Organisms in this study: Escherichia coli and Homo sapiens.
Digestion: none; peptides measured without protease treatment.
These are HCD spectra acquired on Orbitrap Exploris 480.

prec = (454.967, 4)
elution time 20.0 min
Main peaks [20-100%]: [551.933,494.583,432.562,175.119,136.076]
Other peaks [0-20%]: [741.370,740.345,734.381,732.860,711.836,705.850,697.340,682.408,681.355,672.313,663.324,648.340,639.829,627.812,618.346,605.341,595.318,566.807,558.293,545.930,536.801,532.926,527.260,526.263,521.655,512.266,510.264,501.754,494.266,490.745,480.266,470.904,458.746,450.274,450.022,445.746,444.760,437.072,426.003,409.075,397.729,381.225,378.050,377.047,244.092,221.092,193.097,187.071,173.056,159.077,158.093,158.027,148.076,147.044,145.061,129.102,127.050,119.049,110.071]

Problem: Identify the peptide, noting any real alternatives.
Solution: YGDADYLEERHRHR (prob. 99%)

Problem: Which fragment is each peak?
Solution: 110.071 -> immonium H | 136.076 -> immonium Y | 145.061 -> int(GD-CO) | 158.093 -> y1-NH3 | 159.077 -> int(DA-CO) | 173.056 -> int(GD) | 175.119 -> y1 | 187.071 -> int(DA) | 193.097 -> a2 | 221.092 -> b2 | 244.092 -> int(GDA) | 381.225 -> y5^2 | 432.562 -> y9^3 | 445.746 -> y6^2 | 470.904 -> y10^3 | 494.583 -> y11^3 | 501.754 -> y7-NH3^2 | 510.264 -> y7^2 | 532.926 -> y12^3 | 551.933 -> y13^3 | 558.293 -> y8-NH3^2 | 566.807 -> y8^2 | 605.341 -> y4 | 639.829 -> y9-NH3^2 | 648.340 -> y9^2 | 697.340 -> y10-NH3^2 | 705.850 -> y10^2 | 732.860 -> y11-NH3^2 | 741.370 -> y11^2

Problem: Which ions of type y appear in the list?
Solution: y1, y4, y5, y6, y7, y8, y9, y10, y11, y12 and y13.

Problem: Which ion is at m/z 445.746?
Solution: The annotation at m/z 445.746 is y6^2, which stands for the last 6 residues (ERHRHR), charge 2+.

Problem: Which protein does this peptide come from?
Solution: CTP synthase 1 (CTPS1, P17812, Homo sapiens), residues 468 to 481.